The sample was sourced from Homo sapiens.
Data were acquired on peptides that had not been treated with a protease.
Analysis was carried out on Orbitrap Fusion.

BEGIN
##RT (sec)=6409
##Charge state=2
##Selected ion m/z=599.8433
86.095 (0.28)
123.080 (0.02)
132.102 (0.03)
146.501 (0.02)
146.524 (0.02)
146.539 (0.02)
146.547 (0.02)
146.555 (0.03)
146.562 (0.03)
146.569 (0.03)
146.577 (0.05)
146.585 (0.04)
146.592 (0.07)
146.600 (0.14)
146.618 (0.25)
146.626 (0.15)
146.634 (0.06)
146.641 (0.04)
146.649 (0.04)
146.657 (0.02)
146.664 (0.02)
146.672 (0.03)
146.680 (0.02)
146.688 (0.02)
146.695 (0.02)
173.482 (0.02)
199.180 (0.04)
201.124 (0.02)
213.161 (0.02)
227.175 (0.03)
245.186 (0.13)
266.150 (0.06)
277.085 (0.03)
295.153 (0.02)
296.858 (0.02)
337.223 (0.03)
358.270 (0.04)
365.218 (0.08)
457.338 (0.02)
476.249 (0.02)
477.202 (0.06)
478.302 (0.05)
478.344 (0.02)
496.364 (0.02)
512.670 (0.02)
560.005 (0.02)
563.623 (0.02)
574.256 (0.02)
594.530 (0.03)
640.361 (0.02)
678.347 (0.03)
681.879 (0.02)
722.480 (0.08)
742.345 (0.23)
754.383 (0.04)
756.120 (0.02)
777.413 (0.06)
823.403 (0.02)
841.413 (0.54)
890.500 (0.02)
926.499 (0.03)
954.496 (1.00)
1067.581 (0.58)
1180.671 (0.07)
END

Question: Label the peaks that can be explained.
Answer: 132.10 is y1 | 245.19 is y2 | 358.27 is y3 | 457.34 is y4 | 722.48 is y7 | 201.12 is b2 | 477.20 is b4 | 574.26 is b5 | 742.35 is b7 | 841.41 is b8 | 954.50 is b9 | 1067.58 is b10 | 227.18 is y2-18 | 678.35 is b7-64 | 777.41 is b8-64 | 823.40 is b8-18 | 890.50 is b9-64 | 926.50 is a9 | 213.16 is internal VL | 266.15 is internal PPA | 277.09 is internal M[+15.9949]E | 365.22 is internal PPAV | 478.30 is internal PPAVL | 86.10 is Imm-L/I

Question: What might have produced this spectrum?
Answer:
1) SLM[+15.9949]EPPAVLLL | 99%

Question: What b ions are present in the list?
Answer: b2, b4, b5, b7, b8, b9 and b10.

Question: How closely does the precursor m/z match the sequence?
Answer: Taking 599.8412 as the calculated m/z, the error equals +3.5 ppm.

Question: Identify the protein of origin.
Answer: Cyclin-A1 (CCNA1, P78396), residues 454 to 464.